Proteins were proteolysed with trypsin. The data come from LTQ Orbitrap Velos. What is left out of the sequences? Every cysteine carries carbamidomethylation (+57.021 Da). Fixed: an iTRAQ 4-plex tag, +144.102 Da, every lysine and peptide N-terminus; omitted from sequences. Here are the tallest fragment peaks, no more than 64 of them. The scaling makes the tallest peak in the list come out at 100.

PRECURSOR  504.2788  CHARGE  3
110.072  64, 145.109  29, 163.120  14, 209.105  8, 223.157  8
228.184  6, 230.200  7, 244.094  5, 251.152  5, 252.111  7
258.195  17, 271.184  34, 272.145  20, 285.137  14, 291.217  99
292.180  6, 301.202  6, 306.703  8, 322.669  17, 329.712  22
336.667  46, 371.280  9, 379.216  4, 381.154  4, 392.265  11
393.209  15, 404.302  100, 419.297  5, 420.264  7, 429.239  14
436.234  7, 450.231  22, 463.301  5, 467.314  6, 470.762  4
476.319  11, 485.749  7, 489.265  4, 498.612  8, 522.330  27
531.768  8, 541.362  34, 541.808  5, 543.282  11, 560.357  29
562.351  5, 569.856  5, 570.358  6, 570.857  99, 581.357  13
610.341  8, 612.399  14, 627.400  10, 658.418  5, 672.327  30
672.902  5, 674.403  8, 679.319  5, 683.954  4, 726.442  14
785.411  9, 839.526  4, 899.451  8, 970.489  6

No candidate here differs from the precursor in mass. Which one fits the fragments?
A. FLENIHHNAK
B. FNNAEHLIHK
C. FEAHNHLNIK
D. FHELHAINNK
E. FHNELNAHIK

Candidate E. b and y ion matches: 4 for A, 7 for B, 4 for C, 5 for D and 23 for E.

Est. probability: 99%
Matched peaks: [(110.072, "imm(H)"), (145.109, "whole tag"), (209.105, "internal-AH"), (223.157, "internal-HI-CO"), (244.094, "internal-NE"), (251.152, "internal-HI"), (252.111, "internal-HN"), (271.184, "y(3)(2+)"), (272.145, "b(3)(2+)"), (291.217, "y(1)"), (292.180, "b(1)"), (306.703, "y(4)(2+)"), (336.667, "b(4)(2+)"), (381.154, "internal-HNE"), (393.209, "b(5)(2+)"), (404.302, "y(2)"), (420.264, "y(6)(2+)"), (429.239, "b(2)"), (436.234, "internal-LNAH"), (450.231, "b(6)(2+)"), (485.749, "b(7)(2+)"), (498.612, "p-NH3(3+)"), (541.362, "y(3)"), (541.808, "y(8)(2+)"), (543.282, "b(3)"), (610.341, "y(9)(2+)"), (612.399, "y(4)"), (672.327, "b(4)"), (726.442, "y(5)"), (785.411, "b(5)"), (839.526, "y(6)"), (899.451, "b(6)"), (970.489, "b(7)")]